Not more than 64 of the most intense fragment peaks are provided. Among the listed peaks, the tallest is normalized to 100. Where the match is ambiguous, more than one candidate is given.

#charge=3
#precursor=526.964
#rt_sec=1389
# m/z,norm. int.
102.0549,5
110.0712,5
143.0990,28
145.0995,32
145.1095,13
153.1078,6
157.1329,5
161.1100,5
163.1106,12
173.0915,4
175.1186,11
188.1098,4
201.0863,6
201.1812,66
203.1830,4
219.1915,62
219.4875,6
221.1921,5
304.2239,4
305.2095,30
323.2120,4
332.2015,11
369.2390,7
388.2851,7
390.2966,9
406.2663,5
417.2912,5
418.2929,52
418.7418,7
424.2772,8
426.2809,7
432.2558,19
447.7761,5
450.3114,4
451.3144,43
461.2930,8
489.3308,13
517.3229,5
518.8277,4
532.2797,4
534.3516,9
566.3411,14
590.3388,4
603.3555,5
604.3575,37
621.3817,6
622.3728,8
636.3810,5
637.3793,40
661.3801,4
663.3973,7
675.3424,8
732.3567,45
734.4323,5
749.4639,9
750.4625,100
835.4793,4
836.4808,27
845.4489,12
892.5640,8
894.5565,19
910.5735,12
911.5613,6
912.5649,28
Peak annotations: 102.0549 -> Imm-E, 175.1186 -> y1, 305.2095 -> whole tag, 332.2015 -> b3++, 432.2558 -> y4, 517.3229 -> b2-NH3, 534.3516 -> b2, 663.3973 -> b3, 675.3424 -> y7, 732.3567 -> y8, 734.4323 -> b4, 845.4489 -> y9
Proposed peptide: TK(+304.21)EALGGADSGLR
Certainty: 0.80

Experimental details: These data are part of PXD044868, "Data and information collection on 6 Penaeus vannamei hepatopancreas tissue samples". Sample from Penaeus vannamei. Recorded for this sample: material: hepatopancreas; treatment: white spot syndrome virus infection; time: 12 h post infection. Digestion was done with trypsin. Recorded on Q Exactive HF.